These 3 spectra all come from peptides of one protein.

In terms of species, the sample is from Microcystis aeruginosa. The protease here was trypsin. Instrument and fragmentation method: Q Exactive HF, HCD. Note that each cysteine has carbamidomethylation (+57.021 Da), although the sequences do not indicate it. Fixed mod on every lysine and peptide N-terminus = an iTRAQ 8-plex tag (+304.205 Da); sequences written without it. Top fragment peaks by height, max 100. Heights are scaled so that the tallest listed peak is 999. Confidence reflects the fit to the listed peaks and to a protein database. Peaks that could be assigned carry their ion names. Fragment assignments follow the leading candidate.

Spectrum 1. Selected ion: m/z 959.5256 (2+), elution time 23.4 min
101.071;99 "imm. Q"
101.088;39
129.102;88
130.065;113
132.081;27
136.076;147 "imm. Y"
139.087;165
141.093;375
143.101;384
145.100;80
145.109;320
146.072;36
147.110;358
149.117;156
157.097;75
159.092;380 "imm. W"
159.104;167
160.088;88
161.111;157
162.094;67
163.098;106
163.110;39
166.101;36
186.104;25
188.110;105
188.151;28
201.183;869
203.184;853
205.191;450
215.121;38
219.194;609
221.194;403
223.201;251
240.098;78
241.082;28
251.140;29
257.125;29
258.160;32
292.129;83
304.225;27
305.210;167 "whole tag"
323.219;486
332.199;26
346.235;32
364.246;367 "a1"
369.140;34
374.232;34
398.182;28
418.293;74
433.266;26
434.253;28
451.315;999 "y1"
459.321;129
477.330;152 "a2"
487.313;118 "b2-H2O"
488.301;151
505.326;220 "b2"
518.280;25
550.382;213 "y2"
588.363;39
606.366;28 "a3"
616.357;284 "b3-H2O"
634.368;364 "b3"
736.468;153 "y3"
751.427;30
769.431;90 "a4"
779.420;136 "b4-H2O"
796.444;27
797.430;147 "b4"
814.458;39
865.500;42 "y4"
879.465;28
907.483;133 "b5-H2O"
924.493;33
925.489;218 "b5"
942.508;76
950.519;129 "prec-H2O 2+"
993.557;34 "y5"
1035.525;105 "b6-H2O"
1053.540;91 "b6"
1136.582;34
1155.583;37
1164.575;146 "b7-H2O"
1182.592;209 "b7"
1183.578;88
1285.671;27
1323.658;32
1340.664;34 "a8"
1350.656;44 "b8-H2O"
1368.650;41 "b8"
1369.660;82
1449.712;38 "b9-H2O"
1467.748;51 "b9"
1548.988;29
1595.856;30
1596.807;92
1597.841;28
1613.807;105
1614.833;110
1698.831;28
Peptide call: SLEYQQEWVK
Probability: 99%

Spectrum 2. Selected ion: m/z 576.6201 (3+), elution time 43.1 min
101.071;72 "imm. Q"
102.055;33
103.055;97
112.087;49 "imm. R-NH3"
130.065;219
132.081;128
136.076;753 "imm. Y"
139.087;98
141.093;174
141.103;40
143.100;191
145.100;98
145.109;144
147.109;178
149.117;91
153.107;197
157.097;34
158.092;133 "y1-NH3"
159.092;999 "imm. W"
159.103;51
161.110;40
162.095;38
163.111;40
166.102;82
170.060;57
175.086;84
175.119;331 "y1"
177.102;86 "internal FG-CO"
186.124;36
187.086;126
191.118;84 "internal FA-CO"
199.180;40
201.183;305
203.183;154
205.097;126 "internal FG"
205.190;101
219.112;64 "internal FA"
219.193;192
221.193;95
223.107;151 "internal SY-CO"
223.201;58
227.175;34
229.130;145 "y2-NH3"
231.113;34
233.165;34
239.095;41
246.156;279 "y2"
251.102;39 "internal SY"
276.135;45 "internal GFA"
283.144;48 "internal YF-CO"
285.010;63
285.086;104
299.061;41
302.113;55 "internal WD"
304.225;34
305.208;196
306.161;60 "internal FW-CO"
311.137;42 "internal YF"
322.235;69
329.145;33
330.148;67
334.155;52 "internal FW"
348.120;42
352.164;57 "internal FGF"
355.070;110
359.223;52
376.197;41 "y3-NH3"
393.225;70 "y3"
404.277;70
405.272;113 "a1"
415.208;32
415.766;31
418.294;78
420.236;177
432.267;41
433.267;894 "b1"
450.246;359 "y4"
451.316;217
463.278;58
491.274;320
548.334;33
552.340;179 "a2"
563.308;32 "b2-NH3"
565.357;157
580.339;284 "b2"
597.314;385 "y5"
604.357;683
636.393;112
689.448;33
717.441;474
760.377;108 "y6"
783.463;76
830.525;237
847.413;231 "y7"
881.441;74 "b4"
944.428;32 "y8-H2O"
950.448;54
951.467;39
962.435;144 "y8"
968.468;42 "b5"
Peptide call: QFWDSYFGFAR
Probability: 99%

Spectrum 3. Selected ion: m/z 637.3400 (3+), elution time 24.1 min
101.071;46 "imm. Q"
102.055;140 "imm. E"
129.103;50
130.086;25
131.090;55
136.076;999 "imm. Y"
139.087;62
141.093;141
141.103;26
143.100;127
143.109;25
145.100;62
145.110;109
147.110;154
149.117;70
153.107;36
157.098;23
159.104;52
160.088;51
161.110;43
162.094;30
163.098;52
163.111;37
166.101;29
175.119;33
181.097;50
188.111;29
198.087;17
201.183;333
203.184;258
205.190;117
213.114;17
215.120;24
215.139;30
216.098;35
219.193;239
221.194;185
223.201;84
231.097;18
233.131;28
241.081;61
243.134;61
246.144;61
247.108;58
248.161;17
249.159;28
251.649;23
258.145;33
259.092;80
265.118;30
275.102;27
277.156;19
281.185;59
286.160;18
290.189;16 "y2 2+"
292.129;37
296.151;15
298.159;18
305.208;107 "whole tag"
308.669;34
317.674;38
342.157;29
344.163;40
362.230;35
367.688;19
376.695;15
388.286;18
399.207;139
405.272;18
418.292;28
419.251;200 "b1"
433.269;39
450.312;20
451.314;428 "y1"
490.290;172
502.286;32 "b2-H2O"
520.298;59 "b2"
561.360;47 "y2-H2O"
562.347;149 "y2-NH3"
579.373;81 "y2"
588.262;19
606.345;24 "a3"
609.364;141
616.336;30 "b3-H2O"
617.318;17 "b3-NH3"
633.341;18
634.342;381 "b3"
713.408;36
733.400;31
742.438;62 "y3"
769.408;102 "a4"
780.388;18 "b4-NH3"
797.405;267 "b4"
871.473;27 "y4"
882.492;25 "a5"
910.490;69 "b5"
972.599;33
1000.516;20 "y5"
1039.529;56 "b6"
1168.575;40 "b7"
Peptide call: NTNYLEEYQK
Probability: 99%

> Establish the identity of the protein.
Thylakoid-associated protein (MAE_21600, B0JFX7).

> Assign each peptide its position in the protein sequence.
NTNYLEEYQK (2-11), SLEYQQEWVK (44-53), QFWDSYFGFAR (72-82).

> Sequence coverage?
They cover 31 of 92 residues (34%).